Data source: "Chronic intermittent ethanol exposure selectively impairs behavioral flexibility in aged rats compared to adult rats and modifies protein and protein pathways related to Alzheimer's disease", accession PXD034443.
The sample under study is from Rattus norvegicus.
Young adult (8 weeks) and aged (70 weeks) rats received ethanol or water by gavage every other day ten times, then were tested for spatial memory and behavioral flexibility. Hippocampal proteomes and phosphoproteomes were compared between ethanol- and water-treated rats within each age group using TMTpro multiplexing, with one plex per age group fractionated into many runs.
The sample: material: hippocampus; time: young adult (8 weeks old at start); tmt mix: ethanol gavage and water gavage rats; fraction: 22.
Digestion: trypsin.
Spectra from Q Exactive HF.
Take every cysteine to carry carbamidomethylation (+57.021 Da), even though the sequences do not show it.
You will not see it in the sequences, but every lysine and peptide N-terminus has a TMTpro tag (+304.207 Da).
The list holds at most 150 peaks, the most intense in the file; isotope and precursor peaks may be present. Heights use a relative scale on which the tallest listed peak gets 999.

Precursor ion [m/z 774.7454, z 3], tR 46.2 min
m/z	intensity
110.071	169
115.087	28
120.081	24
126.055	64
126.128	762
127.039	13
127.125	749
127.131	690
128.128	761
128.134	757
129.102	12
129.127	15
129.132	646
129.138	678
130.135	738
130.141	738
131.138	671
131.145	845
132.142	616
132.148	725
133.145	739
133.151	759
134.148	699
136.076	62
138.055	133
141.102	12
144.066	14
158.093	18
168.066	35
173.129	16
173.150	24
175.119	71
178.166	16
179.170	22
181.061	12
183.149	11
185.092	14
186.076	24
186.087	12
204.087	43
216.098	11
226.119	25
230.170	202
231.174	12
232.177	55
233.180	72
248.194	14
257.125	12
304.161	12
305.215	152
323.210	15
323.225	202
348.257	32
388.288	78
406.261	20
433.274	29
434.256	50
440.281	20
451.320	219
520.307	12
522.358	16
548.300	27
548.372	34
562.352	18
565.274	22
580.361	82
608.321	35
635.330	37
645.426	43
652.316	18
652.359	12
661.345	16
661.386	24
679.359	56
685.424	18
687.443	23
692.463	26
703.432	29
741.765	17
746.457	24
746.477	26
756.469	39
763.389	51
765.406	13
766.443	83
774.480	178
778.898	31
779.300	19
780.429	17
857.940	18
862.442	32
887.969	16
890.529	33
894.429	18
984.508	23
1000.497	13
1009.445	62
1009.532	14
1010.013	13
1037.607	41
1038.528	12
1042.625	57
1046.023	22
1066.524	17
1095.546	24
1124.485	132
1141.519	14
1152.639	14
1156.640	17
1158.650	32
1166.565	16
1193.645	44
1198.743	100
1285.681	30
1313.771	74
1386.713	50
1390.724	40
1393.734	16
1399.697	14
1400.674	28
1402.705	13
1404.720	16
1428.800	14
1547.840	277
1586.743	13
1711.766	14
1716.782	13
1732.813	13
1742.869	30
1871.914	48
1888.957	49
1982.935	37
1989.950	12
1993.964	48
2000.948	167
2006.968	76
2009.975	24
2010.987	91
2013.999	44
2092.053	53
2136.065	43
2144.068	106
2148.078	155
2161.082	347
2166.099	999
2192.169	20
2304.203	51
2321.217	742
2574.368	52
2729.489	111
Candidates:
#1 ENSQMDDKWEK	confident
Share of listed intensity explained: 66%
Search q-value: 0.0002
Organism: Rattus norvegicus
Neutral mass: 2321.214 Da
Order not fixed by the main ion series: none
What each peak is: 451.32 -> y1, 580.36 -> y2, 766.44 -> y3, 1198.74 -> y4, 1313.77 -> y5, 1428.80 -> y6, 780.43 -> y7²⁺, 887.97 -> y9²⁺, 1888.96 -> y10, 434.26 -> b1, 548.30 -> b2, 635.33 -> b3, 763.39 -> b4, 894.43 -> b5, 1124.49 -> b7, 778.90 -> b8²⁺, 1742.87 -> b9, 1871.91 -> b10, 562.35 -> y2-H2O, 406.26 -> a1, 520.31 -> a2, 305.22 -> tag ion, 126.13 -> reporter, 127.13 -> reporter, 127.13 -> reporter, 128.13 -> reporter, 128.13 -> reporter, 129.13 -> reporter, 129.13 -> reporter, 129.14 -> reporter, 130.14 -> reporter, 130.14 -> reporter, 131.14 -> reporter, 131.15 -> reporter, 132.14 -> reporter, 132.15 -> reporter, 133.15 -> reporter, 133.15 -> reporter, 134.15 -> reporter